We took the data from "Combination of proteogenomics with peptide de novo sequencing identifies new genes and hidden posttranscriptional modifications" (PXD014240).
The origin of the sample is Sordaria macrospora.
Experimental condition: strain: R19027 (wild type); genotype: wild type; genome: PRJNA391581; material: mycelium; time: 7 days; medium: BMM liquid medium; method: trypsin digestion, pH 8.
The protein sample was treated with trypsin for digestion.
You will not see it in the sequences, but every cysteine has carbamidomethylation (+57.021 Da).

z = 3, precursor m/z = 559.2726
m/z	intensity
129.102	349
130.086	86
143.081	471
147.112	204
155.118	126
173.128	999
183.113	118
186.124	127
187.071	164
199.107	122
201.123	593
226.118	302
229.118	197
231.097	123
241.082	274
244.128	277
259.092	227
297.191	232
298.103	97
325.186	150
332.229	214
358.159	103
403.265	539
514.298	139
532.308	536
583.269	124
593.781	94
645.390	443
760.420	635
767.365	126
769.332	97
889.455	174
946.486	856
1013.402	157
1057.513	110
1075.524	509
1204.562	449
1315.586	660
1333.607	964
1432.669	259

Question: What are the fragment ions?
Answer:
y1+ +K 147.11
y3+ +GK 332.23
y4+ +A 403.27
y5+ +E 532.31
y6+ +L 645.39
y7+ +D 760.42
y8+ +E 889.46
y9+ +G 946.49
y10+ +E 1075.52
y11+ +E 1204.56
y12+ +E 1333.61
y13+ +V 1432.67
y14++ +T 767.37
b2+ +AA 143.08
b3+ +T 244.13
y1-H2O+ 129.10
y1-NH3+ 130.09
y5-H2O+ 514.30
y10-H2O+ 1057.51
y11-H2O++ 593.78
y12-H2O+ 1315.59
b3-H2O+ 226.12
b4-H2O+ 325.19
b6-H2O+ 583.27
b8-H2O+ 769.33
b10-H2O+ 1013.40
int. TV-CO 173.13
int. TV-H2O 183.11
int. GK 186.12
int. EG 187.07
int. TV 201.12
int. VE 229.12
int. EE-CO 231.10
int. EE-H2O 241.08
int. EE 259.09
int. VEE 358.16

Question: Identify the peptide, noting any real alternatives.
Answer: AATVEEEGEDLEAGKK [99%]